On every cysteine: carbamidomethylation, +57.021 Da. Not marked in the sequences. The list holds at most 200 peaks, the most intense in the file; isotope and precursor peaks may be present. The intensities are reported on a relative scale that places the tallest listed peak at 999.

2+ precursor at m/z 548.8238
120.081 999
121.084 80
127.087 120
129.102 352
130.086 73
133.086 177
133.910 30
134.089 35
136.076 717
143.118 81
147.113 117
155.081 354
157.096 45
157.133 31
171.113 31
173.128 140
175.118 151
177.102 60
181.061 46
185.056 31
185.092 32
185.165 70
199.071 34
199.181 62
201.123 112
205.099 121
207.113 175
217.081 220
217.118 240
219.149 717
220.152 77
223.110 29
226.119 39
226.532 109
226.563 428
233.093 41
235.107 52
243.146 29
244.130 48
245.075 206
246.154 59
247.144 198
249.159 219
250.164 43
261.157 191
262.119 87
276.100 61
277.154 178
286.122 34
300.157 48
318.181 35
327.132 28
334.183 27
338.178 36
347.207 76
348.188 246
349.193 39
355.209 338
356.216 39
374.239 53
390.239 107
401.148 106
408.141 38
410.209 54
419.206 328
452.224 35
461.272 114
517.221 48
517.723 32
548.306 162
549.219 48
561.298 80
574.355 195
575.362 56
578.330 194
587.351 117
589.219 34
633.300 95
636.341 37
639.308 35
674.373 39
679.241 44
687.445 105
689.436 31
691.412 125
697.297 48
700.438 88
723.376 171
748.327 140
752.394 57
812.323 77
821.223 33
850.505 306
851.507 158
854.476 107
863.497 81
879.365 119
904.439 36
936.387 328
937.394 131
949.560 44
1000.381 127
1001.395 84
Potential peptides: {"FVYLLISNK": "99%"}
Mass error: +0.2 ppm | Backbone bonds with an ion: 7 of 8 | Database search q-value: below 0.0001 | Source protein: ATP synthase subunit delta (atpH, H9UB88) | Protein positions: 77-85 | Precursor neutral mass: 1095.633 Da | Residues whose order the peaks leave open: F1-V2
Peak labels:
| m/z | ion |
|---|---|
| 120.081 | imm(F) |
| 121.084 | imm(F) 13C |
| 129.102 | y_1-H2O |
| 130.086 | y_1-NH3 |
| 136.076 | imm(Y) |
| 147.113 | y_1 |
| 219.149 | a_2 |
| 220.152 | a_2 13C |
| 243.146 | y_2-H2O |
| 244.130 | y_2-NH3 |
| 247.144 | b_2 |
| 261.157 | y_2 |
| 348.188 | y_3 |
| 349.193 | y_3 13C |
| 390.239 | internal YLL |
| 410.209 | b_3 |
| 461.272 | y_4 |
| 574.355 | y_5 |
| 575.362 | y_5 13C |
| 687.445 | y_6 |
| 850.505 | y_7 |
| 851.507 | y_7 13C |
Further peaks fit a co-eluting peptide: DEYLGFLNK, charge 2, m/z 549.78; its peaks: b_2 245.075, y_3 374.239, b_3 408.141, y_5 578.330, y_6 691.412, y_7 854.476

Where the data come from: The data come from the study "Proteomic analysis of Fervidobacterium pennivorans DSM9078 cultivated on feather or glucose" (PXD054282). organism=Fervidobacterium pennivorans DSM 9078. Recorded for this sample: strain: DSM 9078; genome: CP003260. Proteins were digested with trypsin. The instrument in this experiment was Orbitrap Exploris 480.